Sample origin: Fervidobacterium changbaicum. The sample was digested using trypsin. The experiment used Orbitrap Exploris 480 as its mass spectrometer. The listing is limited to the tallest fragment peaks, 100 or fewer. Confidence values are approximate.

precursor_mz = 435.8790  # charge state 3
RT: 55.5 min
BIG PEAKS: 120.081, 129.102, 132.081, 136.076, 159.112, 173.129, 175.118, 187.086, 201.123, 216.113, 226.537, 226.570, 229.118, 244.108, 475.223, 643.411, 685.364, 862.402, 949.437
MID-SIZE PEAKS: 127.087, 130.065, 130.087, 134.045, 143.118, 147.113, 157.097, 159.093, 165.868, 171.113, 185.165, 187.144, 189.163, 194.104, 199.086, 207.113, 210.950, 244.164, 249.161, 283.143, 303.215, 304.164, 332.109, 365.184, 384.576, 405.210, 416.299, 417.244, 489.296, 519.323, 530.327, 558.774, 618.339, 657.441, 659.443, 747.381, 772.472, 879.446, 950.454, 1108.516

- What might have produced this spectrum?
  GWLSDEEWKR (99%)

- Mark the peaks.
  * 159.09 = imm(W)
* 175.12 = y1
* 216.11 = a2
* 244.11 = b2
* 303.22 = y2
* 332.11 = int(SDE)
* 365.18 = y5-H2O++
* 475.22 = y7++
* 489.30 = y3
* 618.34 = y4
* 747.38 = y5
* 862.40 = y6
* 949.44 = y7

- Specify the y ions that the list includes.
  y1, y2, y3, y4, y5, y6 and y7.

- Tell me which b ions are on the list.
  b2.